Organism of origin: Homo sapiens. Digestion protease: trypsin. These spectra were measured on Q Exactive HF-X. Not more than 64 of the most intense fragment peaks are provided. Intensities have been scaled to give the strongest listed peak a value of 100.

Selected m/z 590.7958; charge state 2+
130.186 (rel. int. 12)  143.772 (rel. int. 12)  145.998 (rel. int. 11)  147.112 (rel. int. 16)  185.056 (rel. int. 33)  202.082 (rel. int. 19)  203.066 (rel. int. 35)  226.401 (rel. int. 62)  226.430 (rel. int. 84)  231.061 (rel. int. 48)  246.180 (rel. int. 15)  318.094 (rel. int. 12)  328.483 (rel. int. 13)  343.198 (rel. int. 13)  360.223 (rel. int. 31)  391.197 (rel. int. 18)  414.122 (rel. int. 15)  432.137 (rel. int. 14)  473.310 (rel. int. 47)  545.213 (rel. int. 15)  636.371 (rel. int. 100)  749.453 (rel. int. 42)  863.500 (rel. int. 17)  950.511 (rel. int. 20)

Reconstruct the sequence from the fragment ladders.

The neutral mass calculated from the precursor m/z 590.7958 and charge 2+ is 1179.577 Da.

y series, read from the C-terminus, starting from water plus a proton (19.018):
y1 147.112: +128.094 = K
y2 246.180: +99.068 = V
y3 360.223: +114.043 = N
y4 473.310: +113.087 = L/I
y5 636.371: +163.061 = Y
y6 749.453: +113.082 = L/I
y7 863.500: +114.047 = N
How far from the last y ion to MH+? 317.08 = a stretch of undetermined residues

Starting from a proton (1.007), the b series reads from the N-terminus:
b2 231.061: +230.054 = possibly D + D
b3 318.094: +87.033 = S
b4 432.137: +114.043 = N
b5 545.213: +113.076 = L/I

Combined: {230.054}SNLYLNVK. These steps give only the mass of each gap. Leu and Ile weigh the same, so both are written L.

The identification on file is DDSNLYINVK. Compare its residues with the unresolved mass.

Gap 230.054 -> DD (230.054)
Its calculated mass is 1179.577 Da, and the precursor gives 1179.577.

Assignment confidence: near certain
Fragment ions: [(147.11, "y1 +K"), (246.18, "y2 +V"), (360.22, "y3 +N"), (473.31, "y4 +I"), (636.37, "y5 +Y"), (749.45, "y6 +L"), (863.50, "y7 +N"), (231.06, "b2 +DD"), (318.09, "b3 +S"), (432.14, "b4 +N"), (545.21, "b5 +L"), (343.20, "y3-NH3"), (414.12, "b4-H2O"), (203.07, "a2"), (202.08, "internal-SN"), (391.20, "internal-NLY")]